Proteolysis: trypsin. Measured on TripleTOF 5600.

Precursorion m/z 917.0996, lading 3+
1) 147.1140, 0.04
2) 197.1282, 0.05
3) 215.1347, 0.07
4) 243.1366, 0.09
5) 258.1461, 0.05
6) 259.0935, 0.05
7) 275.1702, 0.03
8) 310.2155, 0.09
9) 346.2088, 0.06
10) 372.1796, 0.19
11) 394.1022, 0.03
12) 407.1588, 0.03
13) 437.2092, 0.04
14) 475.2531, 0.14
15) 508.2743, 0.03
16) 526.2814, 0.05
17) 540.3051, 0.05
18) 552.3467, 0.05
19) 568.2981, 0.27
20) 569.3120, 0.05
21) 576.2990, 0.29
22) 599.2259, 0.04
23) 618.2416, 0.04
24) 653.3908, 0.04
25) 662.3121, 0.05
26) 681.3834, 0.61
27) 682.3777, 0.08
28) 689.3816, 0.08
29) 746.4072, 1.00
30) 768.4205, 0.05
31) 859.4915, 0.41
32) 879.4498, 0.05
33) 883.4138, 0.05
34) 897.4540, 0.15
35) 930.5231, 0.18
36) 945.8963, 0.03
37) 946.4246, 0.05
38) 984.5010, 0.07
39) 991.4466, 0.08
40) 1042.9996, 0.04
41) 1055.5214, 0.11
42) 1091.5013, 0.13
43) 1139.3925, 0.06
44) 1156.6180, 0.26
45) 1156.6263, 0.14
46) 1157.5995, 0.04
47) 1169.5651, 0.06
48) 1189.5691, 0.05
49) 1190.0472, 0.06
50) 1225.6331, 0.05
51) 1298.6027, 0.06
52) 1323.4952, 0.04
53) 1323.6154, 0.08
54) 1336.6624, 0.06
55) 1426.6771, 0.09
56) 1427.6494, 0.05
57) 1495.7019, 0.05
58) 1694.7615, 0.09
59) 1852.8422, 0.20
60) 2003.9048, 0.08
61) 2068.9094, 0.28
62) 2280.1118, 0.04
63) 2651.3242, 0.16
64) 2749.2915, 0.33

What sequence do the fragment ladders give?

Since the precursor at m/z 917.0996 has charge 3+, its neutral mass is 2748.277 Da.

y series, read from the C-terminus, starting from water plus a proton (19.018):
y1 147.1140: +128.0962 = K
y2 275.1702: +128.0562 = Q
y3 346.2088: +71.0386 = A
y4 475.2531: +129.0443 = E
y5 576.2990: +101.0459 = T
y6 689.3816: +113.0826 = L/I
y7 746.4072: +57.0256 = G
y8 859.4915: +113.0843 = L/I
y9 930.5231: +71.0316 = A
y11 1156.6180: +226.0949 = maybe E + P; order not shown
y12 1323.6154: +166.9974 = S(+79.97)
y? 1694.7615: +371.1461 = a gap, not read here
y? 1852.8422: +158.0807 = maybe A + S, or G + T; order not shown
y? 2068.9094: +216.0672 = maybe D + T, or E + S; order not shown
Gap from the last y ion to MH+: 680.37 = a gap, not read here

We read the b series from the N-terminus, starting from a proton (1.007):
b2 243.1366: +242.1293 = maybe E + L/I, or K + N; order not shown
b3 372.1796: +129.0430 = E
b5 568.2981: +196.1185 = maybe P + V; order not shown
b6 681.3834: +113.0853 = L/I
b7 768.4205: +87.0371 = S
b8 897.4540: +129.0335 = E
b9 984.5010: +87.0470 = S
b10 1055.5214: +71.0204 = A
b11 1169.5651: +114.0437 = N
b12 1298.6027: +129.0376 = E
b13 1426.6771: +128.0744 = Q
b? 2003.9048: +577.2277 = a gap, not read here

Reading, N- to C-terminus: [242.1293]E[196.1185]LSESANEQS[Phospho][226.0949]ALGLTEAQK (unresolved stretches are given as masses). L stands for leucine or isoleucine, which have the same mass.

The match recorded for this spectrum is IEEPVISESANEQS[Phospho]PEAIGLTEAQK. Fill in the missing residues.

- IE: calculated 242.127, observed 242.1293
- PV: calculated 196.121, observed 196.1185
- PE: calculated 226.095, observed 226.0949
The whole peptide comes to 2748.274 Da, against 2748.277 measured.

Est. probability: 99%
Annotation:
y1	147.11
int. PV	197.13
b2	243.14
y2-NH3	258.15
int. EE	259.09
y2	275.17
int. PVI	310.22
y3	346.21
b3	372.18
int. S[Phospho]PE	394.10
y4	475.25
a5	540.31
b5	568.30
y5	576.30
a6	653.39
y12 2+	662.31
b6	681.38
y6	689.38
y7	746.41
b7	768.42
y8	859.49
b8-H2O	879.45
y16 2+	883.41
b8	897.45
y9	930.52
b9	984.50
y18 2+	991.45
b10	1055.52
y20 2+	1091.50
y11	1156.62
b11	1169.57
y22 2+	1189.57
y12-H3PO4	1225.63
b12	1298.60
y12	1323.62
b13	1426.68
b14-H3PO4	1495.70
y15	1694.76
y17	1852.84
b18	2003.90
y19	2068.91
y22-H3PO4	2280.11
precursor	2749.29